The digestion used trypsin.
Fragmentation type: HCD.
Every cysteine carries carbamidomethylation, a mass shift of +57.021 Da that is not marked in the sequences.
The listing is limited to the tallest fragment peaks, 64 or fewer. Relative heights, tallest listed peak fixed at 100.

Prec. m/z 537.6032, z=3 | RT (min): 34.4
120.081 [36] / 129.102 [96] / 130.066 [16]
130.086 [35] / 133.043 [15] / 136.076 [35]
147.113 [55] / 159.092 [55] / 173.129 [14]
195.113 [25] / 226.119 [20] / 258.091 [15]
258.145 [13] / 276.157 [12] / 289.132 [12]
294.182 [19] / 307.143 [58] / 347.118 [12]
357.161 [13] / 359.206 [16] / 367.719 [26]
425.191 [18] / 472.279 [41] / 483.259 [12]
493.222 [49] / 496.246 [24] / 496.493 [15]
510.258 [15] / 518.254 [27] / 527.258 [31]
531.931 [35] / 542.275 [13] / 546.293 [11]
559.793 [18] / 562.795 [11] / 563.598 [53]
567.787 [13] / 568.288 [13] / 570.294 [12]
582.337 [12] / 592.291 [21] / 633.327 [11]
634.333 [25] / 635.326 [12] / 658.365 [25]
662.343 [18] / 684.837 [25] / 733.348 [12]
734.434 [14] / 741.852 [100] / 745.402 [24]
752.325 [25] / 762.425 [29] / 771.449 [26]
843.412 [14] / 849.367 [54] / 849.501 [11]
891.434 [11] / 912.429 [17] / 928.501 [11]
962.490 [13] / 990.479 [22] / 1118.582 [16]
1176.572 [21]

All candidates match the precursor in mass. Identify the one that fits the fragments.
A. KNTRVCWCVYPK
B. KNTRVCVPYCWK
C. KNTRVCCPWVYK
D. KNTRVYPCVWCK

KNTRVYPCVWCK, labeled D. Matched b and y ions by option: 3 for A, 6 for B, 3 for C and 13 for D.

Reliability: secure
Peak labels: y1 147.11; y2 307.14; y3 493.22; y4 592.29; y5 752.33; y6 849.37; y6²⁺ 425.19; y10²⁺ 684.84; y11²⁺ 741.85; b6 762.43; b8²⁺ 510.26; b9 1118.58; b9²⁺ 559.79; y1-H2O 129.10; y1-NH3 130.09; y2-H2O 289.13; b2-NH3 226.12; b5-NH3 582.34; b6-NH3 745.40; a6 734.43; p-NH3³⁺ 531.93; int. PC 258.09; int. WC 347.12; int. PCV 357.16; immonium C(cam) 133.04; immonium Y 136.08; immonium W 159.09